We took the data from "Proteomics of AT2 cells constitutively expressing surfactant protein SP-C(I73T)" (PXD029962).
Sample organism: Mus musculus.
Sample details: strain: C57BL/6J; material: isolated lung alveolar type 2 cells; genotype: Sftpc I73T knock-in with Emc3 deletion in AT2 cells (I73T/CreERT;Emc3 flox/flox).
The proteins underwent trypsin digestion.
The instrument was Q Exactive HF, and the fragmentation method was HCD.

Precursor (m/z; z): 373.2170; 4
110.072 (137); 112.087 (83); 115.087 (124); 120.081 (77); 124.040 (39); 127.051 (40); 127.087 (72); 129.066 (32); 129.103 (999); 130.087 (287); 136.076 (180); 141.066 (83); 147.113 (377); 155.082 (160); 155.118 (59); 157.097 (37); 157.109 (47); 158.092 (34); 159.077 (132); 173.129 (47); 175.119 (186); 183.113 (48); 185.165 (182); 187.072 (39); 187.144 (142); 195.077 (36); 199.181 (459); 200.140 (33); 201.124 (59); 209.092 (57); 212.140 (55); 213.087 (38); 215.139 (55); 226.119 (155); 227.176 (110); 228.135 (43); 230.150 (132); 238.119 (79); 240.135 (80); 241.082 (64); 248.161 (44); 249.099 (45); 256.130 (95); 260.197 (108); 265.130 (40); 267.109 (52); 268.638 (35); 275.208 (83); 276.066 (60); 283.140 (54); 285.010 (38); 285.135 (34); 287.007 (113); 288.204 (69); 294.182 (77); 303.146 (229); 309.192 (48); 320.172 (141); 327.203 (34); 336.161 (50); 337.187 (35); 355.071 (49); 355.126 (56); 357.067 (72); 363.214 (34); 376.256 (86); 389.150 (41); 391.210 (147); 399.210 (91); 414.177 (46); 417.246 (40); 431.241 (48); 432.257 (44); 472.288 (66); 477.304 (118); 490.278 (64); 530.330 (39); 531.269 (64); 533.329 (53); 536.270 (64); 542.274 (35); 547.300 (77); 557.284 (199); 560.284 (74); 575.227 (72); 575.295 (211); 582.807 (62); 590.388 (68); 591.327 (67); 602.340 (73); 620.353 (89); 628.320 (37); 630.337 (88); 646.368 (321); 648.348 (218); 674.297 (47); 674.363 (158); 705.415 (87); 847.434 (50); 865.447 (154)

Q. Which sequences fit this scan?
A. LLVGNKC[Carbamidomethyl]DLTTKK [0.99]

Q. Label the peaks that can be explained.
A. 129.103 y_1-H2O | 130.087 y_1-NH3 | 147.113 y_1 | 199.181 a_2 | 227.176 b_2 | 230.150 y_4-H2O^2+ | 275.208 y_2 | 376.256 y_3 | 389.150 C[Carbamidomethyl]DL internal | 477.304 y_4 | 582.807 y_10^2+ | 590.388 y_5 | 705.415 y_6 | 847.434 y_7-H2O | 865.447 y_7

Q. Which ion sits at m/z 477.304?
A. You are looking at y_4 at m/z 477.304, which corresponds to the last 4 residues (TTKK), charge 1+.

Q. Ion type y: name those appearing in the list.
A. y1, y2, y3, y4, y5, y6, y7 and y10.

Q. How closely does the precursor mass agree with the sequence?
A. The error is +3.7 ppm relative to the theoretical m/z of 373.2156.

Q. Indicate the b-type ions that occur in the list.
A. b2.